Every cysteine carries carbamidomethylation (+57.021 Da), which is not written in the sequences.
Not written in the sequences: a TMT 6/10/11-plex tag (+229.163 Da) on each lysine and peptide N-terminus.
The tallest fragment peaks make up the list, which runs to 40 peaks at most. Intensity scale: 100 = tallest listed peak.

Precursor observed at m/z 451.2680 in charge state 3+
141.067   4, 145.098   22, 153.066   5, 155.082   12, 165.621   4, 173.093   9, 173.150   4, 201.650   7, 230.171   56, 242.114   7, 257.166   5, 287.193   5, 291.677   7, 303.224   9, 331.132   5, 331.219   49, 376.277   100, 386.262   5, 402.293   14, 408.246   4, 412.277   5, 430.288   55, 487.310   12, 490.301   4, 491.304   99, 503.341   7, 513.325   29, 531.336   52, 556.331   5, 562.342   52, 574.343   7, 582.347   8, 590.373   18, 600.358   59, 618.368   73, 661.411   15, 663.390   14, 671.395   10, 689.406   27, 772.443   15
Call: TVTSATAN(deam)K (99%)
Monoisotopic mass: 1350.7760 Da
Bond coverage: 8 of 8
Order not fixed by the main ion series: none
Ion assignments:
141.067   4 (unassigned), 145.098   22 (int(AT-28)), 153.066   5 (unassigned), 155.082   12 (int(AT-18)), 165.621   4 (unassigned), 173.093   9 (int(AT)), 173.150   4 (unassigned), 201.650   7 (unassigned), 230.171   56 (intact tag), 242.114   7 (unassigned), 257.166   5 (unassigned), 287.193   5 (unassigned), 291.677   7 (unassigned), 303.224   9 (a1), 331.132   5 (unassigned), 331.219   49 (b1), 376.277   100 (y1), 386.262   5 (unassigned), 402.293   14 (a2), 408.246   4 (unassigned), 412.277   5 (b2-18), 430.288   55 (b2), 487.310   12 (unassigned), 490.301   4 (unassigned), 491.304   99 (y2), 503.341   7 (a3), 513.325   29 (b3-18), 531.336   52 (b3), 556.331   5 (unassigned), 562.342   52 (y3), 574.343   7 (unassigned), 582.347   8 (unassigned), 590.373   18 (a4), 600.358   59 (b4-18), 618.368   73 (b4), 661.411   15 (a5), 663.390   14 (y4), 671.395   10 (b5-18), 689.406   27 (b5), 772.443   15 (b6-18)

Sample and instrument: This one is from Mus musculus. Conditions of this sample: strain: C57BL/6J; material: pancreatic islets.